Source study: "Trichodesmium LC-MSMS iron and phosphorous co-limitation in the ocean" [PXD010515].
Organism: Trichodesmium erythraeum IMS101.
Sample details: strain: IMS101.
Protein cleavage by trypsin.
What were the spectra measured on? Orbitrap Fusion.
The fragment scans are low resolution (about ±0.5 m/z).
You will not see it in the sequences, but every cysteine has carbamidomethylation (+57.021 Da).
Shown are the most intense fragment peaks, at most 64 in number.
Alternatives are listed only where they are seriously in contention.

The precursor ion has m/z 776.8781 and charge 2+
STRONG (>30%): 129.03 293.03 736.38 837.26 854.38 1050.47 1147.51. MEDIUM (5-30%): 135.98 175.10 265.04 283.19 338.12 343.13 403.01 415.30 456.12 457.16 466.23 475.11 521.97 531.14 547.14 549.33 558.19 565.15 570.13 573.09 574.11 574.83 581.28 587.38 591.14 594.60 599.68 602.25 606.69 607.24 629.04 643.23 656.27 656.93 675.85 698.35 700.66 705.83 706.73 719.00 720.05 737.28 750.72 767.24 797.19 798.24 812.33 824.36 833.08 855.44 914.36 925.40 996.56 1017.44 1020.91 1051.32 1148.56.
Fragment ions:
y1+ 175.10
y5+ 607.24
y6+ 736.38
y7+ 837.26
y10+ 1050.47
y11+ 1147.51
b2+ 293.03
b7-H2O+ 698.35
a2+ 265.04
a4+ 475.11
y6+ isotope 737.28
y10+ isotope 1051.32
Putative IDs:
  YEIPGGVTETTTER - 99%
Modified residues: none
Precursor mass error: -0.0 ppm
Share of listed intensity explained: 29%
Protein's organism: Trichodesmium erythraeum
Residues the ladder does not order: Y1-E2, G5-V7, T10-E13